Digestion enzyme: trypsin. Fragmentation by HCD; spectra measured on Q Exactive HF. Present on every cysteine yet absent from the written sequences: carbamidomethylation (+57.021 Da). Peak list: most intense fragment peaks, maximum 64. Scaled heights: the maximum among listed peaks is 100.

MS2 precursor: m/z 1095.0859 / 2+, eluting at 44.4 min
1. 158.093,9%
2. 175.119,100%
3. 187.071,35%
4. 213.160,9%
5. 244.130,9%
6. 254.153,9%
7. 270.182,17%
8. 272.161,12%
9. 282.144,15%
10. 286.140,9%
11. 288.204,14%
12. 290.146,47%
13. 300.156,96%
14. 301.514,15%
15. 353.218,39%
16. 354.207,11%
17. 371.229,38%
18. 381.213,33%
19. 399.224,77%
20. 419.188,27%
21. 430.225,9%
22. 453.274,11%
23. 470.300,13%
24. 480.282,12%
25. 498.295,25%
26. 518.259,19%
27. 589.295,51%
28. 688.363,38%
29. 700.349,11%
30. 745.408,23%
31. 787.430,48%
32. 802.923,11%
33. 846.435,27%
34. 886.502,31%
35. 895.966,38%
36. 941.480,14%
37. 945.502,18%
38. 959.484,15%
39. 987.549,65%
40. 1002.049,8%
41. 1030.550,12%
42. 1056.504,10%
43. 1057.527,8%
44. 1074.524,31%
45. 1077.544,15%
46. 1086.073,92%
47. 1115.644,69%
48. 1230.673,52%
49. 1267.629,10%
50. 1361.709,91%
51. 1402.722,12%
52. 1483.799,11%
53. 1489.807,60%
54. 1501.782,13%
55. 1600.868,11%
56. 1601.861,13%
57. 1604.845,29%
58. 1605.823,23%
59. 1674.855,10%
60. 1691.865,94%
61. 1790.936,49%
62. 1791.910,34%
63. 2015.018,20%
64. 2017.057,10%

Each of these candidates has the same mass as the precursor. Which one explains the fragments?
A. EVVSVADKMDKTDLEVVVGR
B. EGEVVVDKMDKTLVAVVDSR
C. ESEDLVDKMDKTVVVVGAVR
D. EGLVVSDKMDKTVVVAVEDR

The answer is EGLVVSDKMDKTVVVAVEDR, option D. How many b and y ions match? 15 for A, 6 for B, 3 for C and 34 for D.

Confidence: 99%
Peak identities: 158.093 is y1-NH3, 175.119 is y1, 187.071 is b2, 213.160 is internal LV, 244.130 is internal DK, 270.182 is internal GLV, 272.161 is a3, 282.144 is b3-H2O, 290.146 is y2, 300.156 is b3, 371.229 is a4, 381.213 is b4-H2O, 399.224 is b4, 419.188 is y3, 470.300 is a5, 480.282 is b5-H2O, 498.295 is b5, 518.259 is y4, 589.295 is y5, 688.363 is y6, 700.349 is b7, 745.408 is y13++, 787.430 is y7, 802.923 is y14++, 846.435 is y15++, 886.502 is y8, 895.966 is y16++, 941.480 is b9-H2O, 945.502 is y17++, 959.484 is b9, 987.549 is y9, 1002.049 is y18++, 1030.550 is y19++, 1056.504 is b10-H2O, 1074.524 is b10, 1086.073 is precursor-H2O++, 1115.644 is y10, 1230.673 is y11, 1361.709 is y12, 1402.722 is b13, 1483.799 is b14-H2O, 1489.807 is y13, 1501.782 is b14, 1600.868 is b15, 1601.861 is b15 isotope, 1604.845 is y14, 1674.855 is y15-NH3, 1691.865 is y15, 1790.936 is y16, 2015.018 is b19